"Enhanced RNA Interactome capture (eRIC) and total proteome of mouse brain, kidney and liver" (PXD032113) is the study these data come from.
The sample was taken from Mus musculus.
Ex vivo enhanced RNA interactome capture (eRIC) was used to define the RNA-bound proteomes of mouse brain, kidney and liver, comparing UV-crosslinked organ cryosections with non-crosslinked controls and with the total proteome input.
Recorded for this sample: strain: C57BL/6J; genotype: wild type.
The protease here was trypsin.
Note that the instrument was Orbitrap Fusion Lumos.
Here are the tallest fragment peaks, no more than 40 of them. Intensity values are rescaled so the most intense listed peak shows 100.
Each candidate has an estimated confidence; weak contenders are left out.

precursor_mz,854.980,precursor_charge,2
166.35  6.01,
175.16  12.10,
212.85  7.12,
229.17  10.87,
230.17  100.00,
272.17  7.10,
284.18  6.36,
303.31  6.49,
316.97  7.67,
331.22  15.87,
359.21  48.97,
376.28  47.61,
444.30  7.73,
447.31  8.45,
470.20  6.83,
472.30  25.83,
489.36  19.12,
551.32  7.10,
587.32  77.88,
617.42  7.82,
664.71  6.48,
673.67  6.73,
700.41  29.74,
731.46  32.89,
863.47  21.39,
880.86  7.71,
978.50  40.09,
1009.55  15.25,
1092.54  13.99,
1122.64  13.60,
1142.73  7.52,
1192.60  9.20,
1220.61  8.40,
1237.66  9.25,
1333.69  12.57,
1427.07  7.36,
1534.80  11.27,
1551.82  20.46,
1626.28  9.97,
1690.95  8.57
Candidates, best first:
1. (tmt)-ELDLYDNQIK(tmt): very strong
Theoretical neutral mass: 1707.9449 Da
Matched intensity: 76%
Organism: Mus musculus
Neutral mass: 1707.945 Da
Order not fixed by the main ion series: none
Fragment matches:
m/z 376.28: y1
m/z 489.36: y2
m/z 617.42: y3
m/z 731.46: y4
m/z 1009.55: y6
m/z 1122.64: y7
m/z 1237.66: y8
m/z 359.21: b1
m/z 472.30: b2
m/z 587.32: b3
m/z 700.41: b4
m/z 863.47: b5
m/z 978.50: b6
m/z 1092.54: b7
m/z 1220.61: b8
m/z 1333.69: b9
m/z 331.22: a1
m/z 444.30: a2
m/z 1192.60: a8
m/z 230.17: cleaved tag